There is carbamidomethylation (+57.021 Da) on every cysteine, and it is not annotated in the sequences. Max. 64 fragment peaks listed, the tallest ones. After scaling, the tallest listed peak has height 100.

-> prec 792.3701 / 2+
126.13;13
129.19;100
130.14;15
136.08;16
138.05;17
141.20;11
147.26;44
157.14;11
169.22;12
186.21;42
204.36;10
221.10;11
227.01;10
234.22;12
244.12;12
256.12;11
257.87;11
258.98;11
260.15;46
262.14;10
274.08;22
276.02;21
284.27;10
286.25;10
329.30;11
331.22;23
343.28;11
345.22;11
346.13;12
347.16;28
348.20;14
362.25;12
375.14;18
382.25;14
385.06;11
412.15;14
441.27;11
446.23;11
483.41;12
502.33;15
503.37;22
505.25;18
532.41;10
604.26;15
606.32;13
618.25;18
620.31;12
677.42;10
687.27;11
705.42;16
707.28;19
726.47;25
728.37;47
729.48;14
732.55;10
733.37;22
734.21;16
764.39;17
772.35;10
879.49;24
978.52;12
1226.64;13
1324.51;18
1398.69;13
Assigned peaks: 147.26 is y1 +K, 260.15 is y2 +I, 375.14 is y3 +D, 446.23 is y4 +A, 503.37 is y5 +G, 604.26 is y6 +T, 764.39 is y7 +C, 879.49 is y8 +D, 978.52 is y9 +V, 1226.64 is y11 +TF, 1398.69 is y13 +GD, 186.21 is b2 +GK, 606.32 is b6, 705.42 is b7 +V, 1324.51 is b13, 129.19 is y1-H2O, 169.22 is b2-NH3, 441.27 is b5-H2O, 687.27 is b7-H2O
Matches: {"GKGDTFVDCTGADIK": "very high, 99%"}
Modified residues: only the fixed ones | Monoisotopic mass: 1582.7297 Da | Matched intensity: 41% | Bonds covered: 11 of 14 | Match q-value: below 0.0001 | Protein match: SHC SH2 domain-binding protein 1 (SHCBP1, Q8NEM2) | Location: 418-432 | Protein's organism: Homo sapiens | Measured neutral mass: 1582.726 Da

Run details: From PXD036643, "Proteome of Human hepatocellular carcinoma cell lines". Source species: Homo sapiens. Proteomic profiling of nine commonly used hepatocellular carcinoma cell lines, with each cell line's digest fractionated by high-pH reversed-phase chromatography into six fractions and analysed by data-dependent LC-MS/MS. The aim is a proteome overview of the cell lines and a spectral library for DIA quantification. The runs here are the six fractions of one replicate of the HCCLM3 cell line. Experimental condition: run type: fraction series; strain: HCCLM3; material: cultured cells; health: hepatocellular carcinoma; medium: DMEM with 10% fetal bovine serum; extract: whole-cell lysate tryptic peptides, high-pH reversed-phase fractionated; fraction: 2. Digestion: trypsin. Spectra were recorded on Q Exactive HF using HCD fragmentation. Fragment m/z values are accurate only to about 0.5.